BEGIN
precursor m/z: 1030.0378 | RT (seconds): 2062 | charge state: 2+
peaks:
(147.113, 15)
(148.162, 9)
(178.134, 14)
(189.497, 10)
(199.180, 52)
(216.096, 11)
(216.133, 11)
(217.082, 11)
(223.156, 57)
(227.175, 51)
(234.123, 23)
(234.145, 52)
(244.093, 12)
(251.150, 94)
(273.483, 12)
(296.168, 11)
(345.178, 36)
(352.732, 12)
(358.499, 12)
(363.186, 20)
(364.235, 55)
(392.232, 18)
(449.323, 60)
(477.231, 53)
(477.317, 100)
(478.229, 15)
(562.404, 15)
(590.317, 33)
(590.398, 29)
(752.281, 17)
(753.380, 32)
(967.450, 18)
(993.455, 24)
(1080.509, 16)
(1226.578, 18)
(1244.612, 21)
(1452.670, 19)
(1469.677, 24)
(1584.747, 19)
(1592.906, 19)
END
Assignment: IILHLKDEQTDYLNESK
Confidence in the match: 0.99
Close rivals: -
Modified residues: none; Precursor mass error: -1.1 ppm; Explained intensity: 73%; Cleavages seen: 9 of 16; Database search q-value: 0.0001; From protein: Heat shock protein 90 (MMYC01_207924, A0A175VT02); Location: 172-188; Taxon: Madurella mycetomatis
Fragment annotation:
147.113,y1
199.180,a2
216.096,int(NE-CO)
216.133,y2-H2O
217.082,int(TD)
223.156,int(LH-CO)
227.175,b2
234.145,y2
244.093,int(NE)
251.150,int(LH)
345.178,y3-H2O
363.186,y3
364.235,int(ILH)
449.323,a4
477.231,y4
477.317,b4
562.404,a5
590.317,y5
590.398,b5
753.380,y6
1469.677,y12

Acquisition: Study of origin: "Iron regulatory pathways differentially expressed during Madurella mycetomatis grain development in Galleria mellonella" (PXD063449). The specimen is from Madurella mycetomatis. Recorded for this sample: strain: MM55; material: mycelia; treatment: iron limitation; time: 7 days; medium: iron-deplete yeast nitrogen base with glucose and glutamine, pH 6.5; extract: SDS lysate, FASP tryptic digest. For digestion, trypsin was used. Note that the data were acquired on Q Exactive with HCD fragmentation.